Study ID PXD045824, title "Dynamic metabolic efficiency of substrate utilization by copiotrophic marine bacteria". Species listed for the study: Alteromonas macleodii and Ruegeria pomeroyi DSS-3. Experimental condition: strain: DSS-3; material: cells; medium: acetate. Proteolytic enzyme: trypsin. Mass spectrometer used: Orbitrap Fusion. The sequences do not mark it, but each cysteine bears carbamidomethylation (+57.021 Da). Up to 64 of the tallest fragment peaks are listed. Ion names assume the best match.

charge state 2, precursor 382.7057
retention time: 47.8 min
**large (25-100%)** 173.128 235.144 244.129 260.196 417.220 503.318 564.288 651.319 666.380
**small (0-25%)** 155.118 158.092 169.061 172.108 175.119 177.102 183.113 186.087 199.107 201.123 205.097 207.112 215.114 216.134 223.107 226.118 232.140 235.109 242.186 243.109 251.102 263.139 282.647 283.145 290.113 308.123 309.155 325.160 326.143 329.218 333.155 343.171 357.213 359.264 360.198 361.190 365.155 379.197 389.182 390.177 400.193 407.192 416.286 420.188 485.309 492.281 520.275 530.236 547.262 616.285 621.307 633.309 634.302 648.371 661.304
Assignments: y1 +R = 175.119, y2 +G = 232.140, y3 +Q = 360.198, y4 +G = 417.220, y5 +F = 564.288, y5^2 = 282.647, y6 +S = 651.319, b2 +IS = 201.123, y1-17 = 158.092, y2-17 = 215.114, y3-17 = 343.171, y4-17 = 400.193, y5-17 = 547.262, y6-18 = 633.309, b2-18 = 183.113, a2 = 173.128, FG-28 internal = 177.102, GQ internal = 186.087, FG internal = 205.097, SF-28 internal = 207.112, SF internal = 235.109, GQG internal = 243.109, FGQ internal = 333.155, FGQG internal = 390.177, SFGQ internal = 420.188
Likeliest peptide: ISFGQGR
Confidence in the match: 0.99
PTMs: none; Theoretical neutral mass: 763.3977 Da; Precursor error: -1.1 ppm; Protein match: Tol-Pal system protein TolB (tolB, Q5LNU4); Taxon: Ruegeria pomeroyi; Order not shown by the fragments: none
Probably co-isolated: VYSGVLK, 2+, precursor 383.23. Ions: y2 = 260.196, b2 = 263.139, y3 = 359.264, b4 = 407.192, y4 = 416.286, y5 = 503.318, y6 = 666.380